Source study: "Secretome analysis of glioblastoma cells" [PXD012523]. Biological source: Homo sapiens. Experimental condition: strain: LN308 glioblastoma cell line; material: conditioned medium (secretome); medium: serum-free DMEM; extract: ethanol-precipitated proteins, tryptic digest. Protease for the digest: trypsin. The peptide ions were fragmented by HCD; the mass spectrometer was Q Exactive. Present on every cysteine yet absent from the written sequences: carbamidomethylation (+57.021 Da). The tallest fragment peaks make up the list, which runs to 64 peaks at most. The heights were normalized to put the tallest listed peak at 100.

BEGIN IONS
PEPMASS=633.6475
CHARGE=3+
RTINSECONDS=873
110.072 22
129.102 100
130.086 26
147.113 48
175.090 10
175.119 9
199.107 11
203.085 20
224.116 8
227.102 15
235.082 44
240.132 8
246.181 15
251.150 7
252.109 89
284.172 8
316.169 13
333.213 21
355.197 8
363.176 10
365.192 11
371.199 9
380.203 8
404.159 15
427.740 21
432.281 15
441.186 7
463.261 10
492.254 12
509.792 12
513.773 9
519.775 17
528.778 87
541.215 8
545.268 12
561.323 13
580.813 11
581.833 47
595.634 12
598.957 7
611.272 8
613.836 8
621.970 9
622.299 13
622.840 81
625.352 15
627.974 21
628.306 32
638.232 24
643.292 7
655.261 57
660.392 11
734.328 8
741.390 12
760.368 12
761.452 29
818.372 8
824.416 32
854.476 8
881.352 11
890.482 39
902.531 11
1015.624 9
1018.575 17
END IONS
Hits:
* NHKCDPEKETVEVSVK [high]
Modifications: only the fixed ones | Calculated monoisotopic mass: 1897.9204 Da | Precursor mass error: +0.2 ppm | Share of listed intensity explained: 67% | Bond coverage: 12 of 15 | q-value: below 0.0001 | Protein match: Zinc transporter ZIP10 (SLC39A10, Q9ULF5) | Protein positions: 150-165 | Species: Homo sapiens | Observed mass: 1897.921 Da | Order taken from the database: C4-D5, P6-E7, E9-T10
Assignments: [(129.102, "y1-H2O+"), (252.109, "b2+"), (622.840, "y11++"), (655.261, "b5+"), (147.113, "y1+"), (235.082, "b2-NH3+"), (890.482, "y8+"), (628.306, "parent-NH3+++ M+1"), (824.416, "y14++"), (130.086, "y1-NH3+"), (638.232, "b5-NH3+"), (110.072, "H immonium"), (627.974, "parent-NH3+++"), (333.213, "y3+"), (1018.575, "y9+"), (227.102, "internal PE"), (432.281, "y4+"), (246.181, "y2+"), (404.159, "internal KCD"), (561.323, "y5+"), (760.368, "y13++"), (595.634, "y15+++"), (509.792, "y9++"), (660.392, "y6+"), (199.107, "internal PE-CO"), (881.352, "b7+"), (363.176, "b3-NH3+"), (613.836, "y11-H2O++"), (541.215, "internal HKCD"), (818.372, "b14-H2O++"), (611.272, "b10-H2O++"), (355.197, "internal PEK"), (380.203, "b3+"), (734.328, "b12++"), (224.116, "a2+"), (441.186, "b7++")]